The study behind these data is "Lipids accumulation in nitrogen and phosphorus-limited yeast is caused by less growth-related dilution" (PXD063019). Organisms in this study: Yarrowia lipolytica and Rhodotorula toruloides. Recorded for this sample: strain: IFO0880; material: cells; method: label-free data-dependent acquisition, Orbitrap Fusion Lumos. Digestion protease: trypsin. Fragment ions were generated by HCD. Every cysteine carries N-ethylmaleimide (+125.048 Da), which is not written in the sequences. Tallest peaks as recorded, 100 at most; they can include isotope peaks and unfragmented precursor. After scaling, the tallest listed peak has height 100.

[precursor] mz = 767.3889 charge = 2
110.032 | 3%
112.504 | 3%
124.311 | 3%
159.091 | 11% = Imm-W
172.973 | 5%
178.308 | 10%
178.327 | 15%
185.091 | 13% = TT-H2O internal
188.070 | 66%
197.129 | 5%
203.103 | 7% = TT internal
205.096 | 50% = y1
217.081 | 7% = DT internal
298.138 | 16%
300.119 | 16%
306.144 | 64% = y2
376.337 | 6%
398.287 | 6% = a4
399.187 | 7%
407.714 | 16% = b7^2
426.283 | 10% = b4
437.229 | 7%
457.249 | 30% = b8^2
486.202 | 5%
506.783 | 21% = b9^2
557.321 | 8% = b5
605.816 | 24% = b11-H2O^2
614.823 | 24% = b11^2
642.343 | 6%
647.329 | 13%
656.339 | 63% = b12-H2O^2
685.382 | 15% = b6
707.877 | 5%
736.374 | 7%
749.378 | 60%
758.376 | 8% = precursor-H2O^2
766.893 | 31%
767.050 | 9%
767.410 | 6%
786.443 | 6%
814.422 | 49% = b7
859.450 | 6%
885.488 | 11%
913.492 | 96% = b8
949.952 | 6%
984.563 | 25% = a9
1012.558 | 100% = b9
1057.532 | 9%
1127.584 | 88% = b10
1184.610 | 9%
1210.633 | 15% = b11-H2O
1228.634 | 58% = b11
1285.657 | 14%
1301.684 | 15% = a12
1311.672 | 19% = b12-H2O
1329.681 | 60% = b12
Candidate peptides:
- RIGVMQEVVDTTW: 0.99
Modified residues: none; Formula: C67H108N18O21S; Calculated mass: 1532.7657 Da; Precursor error: -1.6 ppm; Explained intensity: 71%; Cleavages seen: 9 of 12; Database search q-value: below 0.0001; Observed mass: 1532.763 Da